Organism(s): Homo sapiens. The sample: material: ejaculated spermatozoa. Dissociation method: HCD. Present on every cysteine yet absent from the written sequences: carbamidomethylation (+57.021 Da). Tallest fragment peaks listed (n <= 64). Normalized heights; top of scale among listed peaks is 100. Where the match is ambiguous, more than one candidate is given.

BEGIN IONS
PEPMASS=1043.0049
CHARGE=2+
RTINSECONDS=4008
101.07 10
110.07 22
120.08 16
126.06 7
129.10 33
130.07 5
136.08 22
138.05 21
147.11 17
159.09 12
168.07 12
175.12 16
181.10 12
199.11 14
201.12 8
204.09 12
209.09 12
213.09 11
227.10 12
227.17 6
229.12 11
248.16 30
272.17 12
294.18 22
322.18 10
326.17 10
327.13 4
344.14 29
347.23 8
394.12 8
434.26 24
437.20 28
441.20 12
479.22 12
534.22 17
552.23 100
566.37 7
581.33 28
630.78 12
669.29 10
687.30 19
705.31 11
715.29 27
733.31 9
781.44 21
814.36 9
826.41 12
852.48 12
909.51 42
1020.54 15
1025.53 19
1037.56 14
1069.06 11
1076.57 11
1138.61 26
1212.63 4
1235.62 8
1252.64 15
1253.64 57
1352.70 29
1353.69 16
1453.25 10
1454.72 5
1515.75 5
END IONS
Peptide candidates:
- EPLDDYVN[Deamidated]TQGASLFSVTK, 0.99
PTMs: deamidation on N8; Molecular formula: C92H141N21O34; Theoretical neutral mass: 2083.9950 Da; Protein: Plasminogen (PLG, P00747); Protein's organism: Homo sapiens; Measured neutral mass: 2083.995 Da
Labelled peaks:
ion	m/z
imm(Q)	101.07
imm(F)	120.08
y1-H2O+	129.10
imm(Y)	136.08
y1+	147.11
a2+	199.11
SL internal	201.12
b2-H2O+	209.09
b2+	227.10
LD internal	229.12
y2+	248.16
b3-H2O+	322.18
PLD internal	326.17
LDD internal	344.14
y3+	347.23
DDY internal	394.12
y4+	434.26
b4-H2O+	437.20
PLDD internal	441.20
b5-H2O+	552.23
y5+	581.33
a6+	705.31
b6-H2O+	715.29
b6+	733.31
y7+	781.44
b7-H2O+	814.36
y8+	852.48
y9+	909.51
y10-NH3+	1020.54
y10+	1037.56
y11+	1138.61
y12-H2O+	1235.62
y12+	1253.64
y13+	1352.70
y14+	1515.75